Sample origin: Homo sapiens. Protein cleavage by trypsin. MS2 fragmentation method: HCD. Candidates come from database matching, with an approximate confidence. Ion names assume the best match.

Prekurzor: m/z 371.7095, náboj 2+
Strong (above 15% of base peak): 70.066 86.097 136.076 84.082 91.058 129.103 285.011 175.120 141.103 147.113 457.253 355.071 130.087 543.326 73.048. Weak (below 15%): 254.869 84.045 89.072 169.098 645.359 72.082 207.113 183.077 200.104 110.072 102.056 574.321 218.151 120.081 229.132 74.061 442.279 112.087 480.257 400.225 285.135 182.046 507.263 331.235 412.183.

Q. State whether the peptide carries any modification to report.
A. No modification to report.

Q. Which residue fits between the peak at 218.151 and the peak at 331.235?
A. Measured gap 113.084 versus residue mass 113.084: a match to leucine or isoleucine (L/I).

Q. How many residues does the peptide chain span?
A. The peptide is 8 residues long.

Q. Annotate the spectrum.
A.
P immonium 70.066
L/I immonium 86.097
K-NH3 immonium 84.082
y1-H2O 129.103
a2 141.103
y1 147.113
y1-NH3 130.087
b2 169.098
y7 645.359
internal-AGA 200.104
y6 574.321
y2 218.151
b6-H2O 507.263
y3 331.235
b5 412.183

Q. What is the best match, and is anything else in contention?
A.
1) PAGADLAK (0.99)

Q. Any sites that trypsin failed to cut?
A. None were missed.

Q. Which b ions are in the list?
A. b2 and b5.